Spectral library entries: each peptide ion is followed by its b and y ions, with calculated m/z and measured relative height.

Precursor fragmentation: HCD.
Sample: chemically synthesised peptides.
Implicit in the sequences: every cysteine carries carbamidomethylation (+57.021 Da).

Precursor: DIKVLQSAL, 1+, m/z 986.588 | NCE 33
132.102 1 y1
229.118 7 b2
290.171 2 y3
357.213 25 b3
418.230 4 y4
456.282 100 b4
531.314 3 y5
569.366 38 b5
630.382 1 y6
697.424 13 b6
758.477 9 y7
784.456 7 b7
855.493 7 b8
871.561 3 y8

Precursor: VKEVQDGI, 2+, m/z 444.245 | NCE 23
132.102 60 y1
189.123 50 y2
228.171 45 b2
304.150 30 y3
350.187 15 b6++
357.213 20 b3
378.698 30 b7++
432.209 50 y4
456.282 45 b4
531.277 5 y5
584.340 45 b5
660.320 25 y6
699.367 60 b6
756.389 100 b7
788.415 45 y7

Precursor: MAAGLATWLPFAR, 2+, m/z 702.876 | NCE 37
175.119 25 y1
203.085 43 b2
246.156 3 y2
274.122 18 b3
331.143 16 b4
393.224 2 y3
444.228 5 b5
490.277 76 y4
603.361 36 y5
789.441 52 y6
890.488 84 y7
961.525 100 y8
1074.609 17 y9
1131.631 37 y10
1202.668 29 y11
1273.705 8 y12

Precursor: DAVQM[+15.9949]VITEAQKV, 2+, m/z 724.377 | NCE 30
118.086 5 y1
187.071 67 b2
246.181 72 y2
286.140 50 b3
374.240 17 y3
414.198 23 b4
445.277 44 y4
517.781 4 y9++
561.234 47 b5
574.320 32 y5
581.810 35 y10++
631.345 14 y11++
660.302 39 b6
666.863 2 y12++
675.367 100 y6
773.386 16 b7
788.451 89 y7
874.434 5 b8
887.520 60 y8
1003.477 4 b9
1034.555 66 y9
1074.514 5 b10
1162.614 40 y10
1261.682 2 y11

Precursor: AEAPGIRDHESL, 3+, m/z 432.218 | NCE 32
110.071 3 imm(H)
132.102 13 y1
201.087 68 b2
219.134 19 y2
272.124 5 b3
348.177 2 y3
463.738 5 y8++
474.238 2 b9++
485.235 5 y4
512.265 100 y9++
539.282 18 b6
547.783 45 y10++
600.262 2 y5
612.304 5 y11++
756.363 7 y6
869.448 3 y7
926.469 24 y8
1023.522 16 y9